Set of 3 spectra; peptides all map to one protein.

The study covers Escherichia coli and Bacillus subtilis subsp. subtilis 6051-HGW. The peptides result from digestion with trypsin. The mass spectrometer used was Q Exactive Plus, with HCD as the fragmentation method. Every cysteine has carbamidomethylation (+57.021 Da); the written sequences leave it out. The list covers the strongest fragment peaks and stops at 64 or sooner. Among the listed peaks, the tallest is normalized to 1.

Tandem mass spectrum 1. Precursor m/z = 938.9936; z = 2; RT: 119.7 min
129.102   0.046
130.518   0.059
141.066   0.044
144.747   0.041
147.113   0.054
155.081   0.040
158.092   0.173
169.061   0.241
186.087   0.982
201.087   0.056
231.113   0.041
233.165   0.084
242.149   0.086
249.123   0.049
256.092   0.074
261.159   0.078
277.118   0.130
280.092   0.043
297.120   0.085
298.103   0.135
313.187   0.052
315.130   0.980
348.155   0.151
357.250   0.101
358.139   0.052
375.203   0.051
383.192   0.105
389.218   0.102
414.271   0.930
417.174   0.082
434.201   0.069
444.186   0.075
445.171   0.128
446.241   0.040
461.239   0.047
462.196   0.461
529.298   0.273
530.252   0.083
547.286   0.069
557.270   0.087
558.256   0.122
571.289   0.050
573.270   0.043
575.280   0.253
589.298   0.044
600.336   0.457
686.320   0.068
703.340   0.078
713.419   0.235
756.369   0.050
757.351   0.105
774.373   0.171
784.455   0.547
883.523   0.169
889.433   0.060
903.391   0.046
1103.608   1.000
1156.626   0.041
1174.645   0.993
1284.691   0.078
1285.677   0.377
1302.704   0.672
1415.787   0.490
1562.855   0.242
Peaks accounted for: 129.102 (y1-H2O), 147.113 (y1), 155.081 (int GP), 158.092 (a2), 169.061 (b2-NH3), 186.087 (b2), 201.087 (int AE), 233.165 (int FL-CO), 242.149 (int LQ), 249.123 (int EF-CO), 261.159 (int FL), 277.118 (int EF), 297.120 (b3-H2O), 298.103 (b3-NH3), 313.187 (int LQA), 315.130 (b3), 348.155 (int AEF), 357.250 (y3), 383.192 (int DGPL), 389.218 (int FLQ), 414.271 (y4), 434.201 (a4), 444.186 (b4-H2O), 445.171 (b4-NH3), 461.239 (int AEFL), 462.196 (b4), 529.298 (y5), 547.286 (a5), 557.270 (b5-H2O), 558.256 (b5-NH3), 575.280 (b5), 600.336 (y6), 686.320 (b6-NH3), 703.340 (b6), 713.419 (y7), 756.369 (b7-H2O), 757.351 (b7-NH3), 774.373 (b7), 784.455 (y8), 883.523 (y9), 1103.608 (y11), 1156.626 (y12-H2O), 1174.645 (y12), 1284.691 (y13-H2O), 1285.677 (y13-NH3), 1302.704 (y13), 1415.787 (y14), 1562.855 (y15)
ID: NAEFLQAYGVAIADGPLK
Chance of being right: 0.99
Alternative assignments: none close

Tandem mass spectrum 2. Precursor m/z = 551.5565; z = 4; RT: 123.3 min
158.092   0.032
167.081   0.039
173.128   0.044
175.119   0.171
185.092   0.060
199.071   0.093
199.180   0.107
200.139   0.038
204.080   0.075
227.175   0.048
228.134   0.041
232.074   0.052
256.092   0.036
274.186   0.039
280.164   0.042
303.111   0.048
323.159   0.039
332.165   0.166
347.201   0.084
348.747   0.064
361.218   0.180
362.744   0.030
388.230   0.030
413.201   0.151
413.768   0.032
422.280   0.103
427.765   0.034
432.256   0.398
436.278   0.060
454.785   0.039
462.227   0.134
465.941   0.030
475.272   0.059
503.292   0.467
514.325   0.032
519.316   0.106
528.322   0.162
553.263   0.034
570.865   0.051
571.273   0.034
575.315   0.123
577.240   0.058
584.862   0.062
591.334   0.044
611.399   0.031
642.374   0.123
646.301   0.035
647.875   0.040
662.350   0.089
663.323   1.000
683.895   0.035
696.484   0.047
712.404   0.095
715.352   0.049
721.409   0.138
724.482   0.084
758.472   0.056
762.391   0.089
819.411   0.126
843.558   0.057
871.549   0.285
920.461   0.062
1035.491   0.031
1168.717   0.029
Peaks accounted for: 158.092 (y1-NH3), 167.081 (int PS-H2O), 175.119 (y1), 185.092 (int PS), 200.139 (int LN-CO), 204.080 (int CA-CO), 228.134 (int LN), 232.074 (int CA), 274.186 (y2), 303.111 (int CAA), 323.159 (y6-H2O++), 332.165 (y6++), 361.218 (y3), 362.744 (b6++), 413.201 (int PSID), 427.765 (b7-NH3++), 432.256 (y4), 436.278 (b7++), 503.292 (y5), 519.316 (b9-H2O++), 528.322 (b9++), 571.273 (int PSIDTG), 584.862 (b10++), 611.399 (b5), 642.374 (b11++), 646.301 (y6-NH3), 663.323 (y6), 683.895 (b12-H2O++), 696.484 (a6), 712.404 (b13-H2O++), 721.409 (b13++), 724.482 (b6), 762.391 (y7), 819.411 (y8), 843.558 (a7), 871.549 (b7), 920.461 (y9), 1035.491 (y10), 1168.717 (b10)
ID: RKVLNIFPSIDTGVCAASVR
Chance of being right: 0.99
Alternative assignments: none close

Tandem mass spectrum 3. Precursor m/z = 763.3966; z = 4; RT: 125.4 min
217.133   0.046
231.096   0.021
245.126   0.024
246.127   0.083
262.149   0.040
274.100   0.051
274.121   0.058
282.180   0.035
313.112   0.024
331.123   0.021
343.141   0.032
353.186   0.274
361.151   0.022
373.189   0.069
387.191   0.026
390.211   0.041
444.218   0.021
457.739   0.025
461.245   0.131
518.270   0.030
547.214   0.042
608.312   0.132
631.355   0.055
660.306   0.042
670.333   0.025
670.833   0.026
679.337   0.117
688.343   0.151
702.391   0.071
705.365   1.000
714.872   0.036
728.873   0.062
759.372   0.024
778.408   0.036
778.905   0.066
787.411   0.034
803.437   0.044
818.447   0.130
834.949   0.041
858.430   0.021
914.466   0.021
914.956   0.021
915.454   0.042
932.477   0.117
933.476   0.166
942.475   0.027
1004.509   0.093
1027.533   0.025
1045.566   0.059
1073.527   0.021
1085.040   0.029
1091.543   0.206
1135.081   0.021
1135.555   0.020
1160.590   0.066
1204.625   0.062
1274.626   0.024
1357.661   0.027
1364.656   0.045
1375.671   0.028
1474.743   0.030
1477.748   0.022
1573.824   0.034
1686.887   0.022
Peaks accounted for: 231.096 (int TE), 245.126 (y2-NH3), 246.127 (int LC-CO), 262.149 (y2), 274.100 (int SAD), 274.121 (int LC), 313.112 (int DNT-H2O), 331.123 (int DNT), 343.141 (int CIS-H2O), 353.186 (y6++), 361.151 (int CIS), 373.189 (b3-NH3), 390.211 (b3), 444.218 (y4-NH3), 457.739 (b8-H2O++), 461.245 (y4), 518.270 (b4), 608.312 (y5), 631.355 (b5), 679.337 (b12-H2O++), 688.343 (b12++), 702.391 (b6), 705.365 (y6), 728.873 (b13-H2O++), 778.408 (b14-H2O++), 778.905 (b14-NH3++), 787.411 (b14++), 803.437 (b7), 818.447 (y7), 834.949 (b15-H2O++), 914.466 (b8-H2O), 914.956 (b16-H2O++), 915.454 (b8-NH3), 932.477 (b8), 933.476 (y8), 1004.509 (y9), 1045.566 (b9), 1073.527 (y10-H2O), 1091.543 (y10), 1160.590 (b10), 1204.625 (y11), 1274.626 (b11), 1357.661 (b12-H2O), 1364.656 (y12), 1375.671 (b12), 1474.743 (b13), 1477.748 (y13), 1573.824 (b14), 1686.887 (b15)
ID: KFNQLATEIDNTVVLCISADLPFAQSR
Chance of being right: 0.99
Alternative assignments: none close

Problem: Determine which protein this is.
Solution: Thiol peroxidase (tpx, P0A864, Escherichia coli).

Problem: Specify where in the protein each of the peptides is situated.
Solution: RKVLNIFPSIDTGVCAASVR (47-66), KFNQLATEIDNTVVLCISADLPFAQSR (67-93), NAEFLQAYGVAIADGPLK (111-128).

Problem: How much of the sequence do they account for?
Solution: The peptides cover 65 of the 168 residues, i.e. 39%.